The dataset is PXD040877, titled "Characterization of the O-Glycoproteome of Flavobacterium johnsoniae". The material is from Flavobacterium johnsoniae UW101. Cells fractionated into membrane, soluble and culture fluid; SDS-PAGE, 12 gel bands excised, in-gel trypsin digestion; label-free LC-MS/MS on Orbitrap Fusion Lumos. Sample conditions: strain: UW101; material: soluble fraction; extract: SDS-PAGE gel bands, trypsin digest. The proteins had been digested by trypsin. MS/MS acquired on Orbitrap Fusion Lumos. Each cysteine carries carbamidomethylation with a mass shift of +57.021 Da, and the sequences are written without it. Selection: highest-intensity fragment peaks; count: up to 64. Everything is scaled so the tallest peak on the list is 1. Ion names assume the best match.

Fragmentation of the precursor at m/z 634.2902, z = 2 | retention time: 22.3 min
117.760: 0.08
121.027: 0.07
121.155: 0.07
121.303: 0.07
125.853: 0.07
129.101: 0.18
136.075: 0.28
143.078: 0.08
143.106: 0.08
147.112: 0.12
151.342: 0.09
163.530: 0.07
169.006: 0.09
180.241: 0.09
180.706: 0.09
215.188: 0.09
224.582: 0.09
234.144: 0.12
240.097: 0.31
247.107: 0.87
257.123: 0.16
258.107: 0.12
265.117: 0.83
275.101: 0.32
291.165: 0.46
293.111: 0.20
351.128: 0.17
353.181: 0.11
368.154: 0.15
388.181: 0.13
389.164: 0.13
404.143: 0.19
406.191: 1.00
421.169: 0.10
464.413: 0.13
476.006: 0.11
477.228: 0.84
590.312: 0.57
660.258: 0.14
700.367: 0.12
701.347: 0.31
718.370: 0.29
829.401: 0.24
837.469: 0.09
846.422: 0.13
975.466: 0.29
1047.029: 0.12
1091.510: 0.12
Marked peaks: y1-H2O+ 129.101; imm. Y 136.075; y1+ 147.112; y2+ 234.144; int. EQ-H2O 240.097; int. QQ 257.123; int. EQ 258.107; a2+ 265.117; b2-H2O+ 275.101; y3+ 291.165; b2+ 293.111; y4-H2O+ 388.181; y4-NH3+ 389.164; b3-H2O+ 404.143; y4+ 406.191; int. YEQ 421.169; y5+ 477.228; y6+ 590.312; b5-H2O+ 660.258; y7-NH3+ 701.347; y7+ 718.370; y8-NH3+ 829.401; y8+ 846.422; y9+ 975.466
First choice: EYEQQLAN(deam)GSK
Probability: 99%
Mods: deamidation on N8
Formula: C53H82N14O22
Monoisotopic mass: 1266.5728 Da
Intensity explained: 71%
Bonds covered: 9 of 10